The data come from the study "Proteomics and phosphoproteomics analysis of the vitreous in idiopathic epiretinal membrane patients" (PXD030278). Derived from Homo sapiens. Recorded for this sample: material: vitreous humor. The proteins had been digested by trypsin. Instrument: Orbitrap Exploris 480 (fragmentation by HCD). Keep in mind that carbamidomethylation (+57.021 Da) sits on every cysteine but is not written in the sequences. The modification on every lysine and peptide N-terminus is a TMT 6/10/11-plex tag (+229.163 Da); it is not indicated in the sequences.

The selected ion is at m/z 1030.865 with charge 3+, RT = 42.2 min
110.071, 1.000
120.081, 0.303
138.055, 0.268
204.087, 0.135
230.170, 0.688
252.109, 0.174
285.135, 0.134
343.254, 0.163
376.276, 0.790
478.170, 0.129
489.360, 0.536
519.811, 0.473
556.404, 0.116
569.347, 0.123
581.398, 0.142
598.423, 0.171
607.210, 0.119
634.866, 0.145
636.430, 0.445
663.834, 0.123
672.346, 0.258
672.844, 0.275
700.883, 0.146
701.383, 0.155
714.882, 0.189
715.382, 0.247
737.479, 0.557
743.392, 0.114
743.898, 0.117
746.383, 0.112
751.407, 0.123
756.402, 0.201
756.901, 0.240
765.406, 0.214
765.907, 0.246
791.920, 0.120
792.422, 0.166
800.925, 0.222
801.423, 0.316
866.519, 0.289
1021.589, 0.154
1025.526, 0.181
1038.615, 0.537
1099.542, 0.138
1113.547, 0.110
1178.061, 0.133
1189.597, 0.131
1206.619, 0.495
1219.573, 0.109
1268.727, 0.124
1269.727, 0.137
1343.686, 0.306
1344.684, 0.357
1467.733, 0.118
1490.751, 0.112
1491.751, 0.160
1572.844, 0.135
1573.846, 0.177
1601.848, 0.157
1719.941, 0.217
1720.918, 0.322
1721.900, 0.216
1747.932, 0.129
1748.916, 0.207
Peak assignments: imm H (110.071) | y1 (376.276) | whole tag (230.170) | y4 (737.479) | b7 (1038.615) | y2 (489.360) | y8 (1206.619) | b7^2 (519.811) | y3 (636.430) | y9+i (1344.684) | b12^2+i (801.423) | y9 (1343.686) | imm F (120.081) | y5 (866.519) | y9^2+i (672.844) | y9^2 (672.346) | b10^2+i (715.382) | b11^2+i (765.907) | b11-H2O^2+i (756.901) | b12^2 (800.925) | b11^2 (765.406) | b11-H2O^2 (756.402) | b10^2 (714.882) | b3 (598.423) | b12-H2O^2+i (792.422) | b1 (343.254) | y10+i (1491.751) | b7-NH3 (1021.589) | b9^2 (634.866) | b3-NH3 (581.398) | b9+i (1269.727) | internal FH (285.135) | y8-NH3 (1189.597) | internal HDNE[-18.0106] (478.170) | b9 (1268.727) | b8^2 (569.347) | y9-NH3^2 (663.834) | b12-H2O^2 (791.920) | y10 (1490.751) | b19-NH3^2 (1219.573)
Proposed peptide: LVRPEVDVMCTAFHDNE[-18.0106]ETFLK - 0.45 or LVRPEVDVMCTAFHD[-18.0106]NEETFLK - 0.40
Positional isomers that this scan does not fully resolve.
Species: Homo sapiens
Precursor neutral mass: 3089.573 Da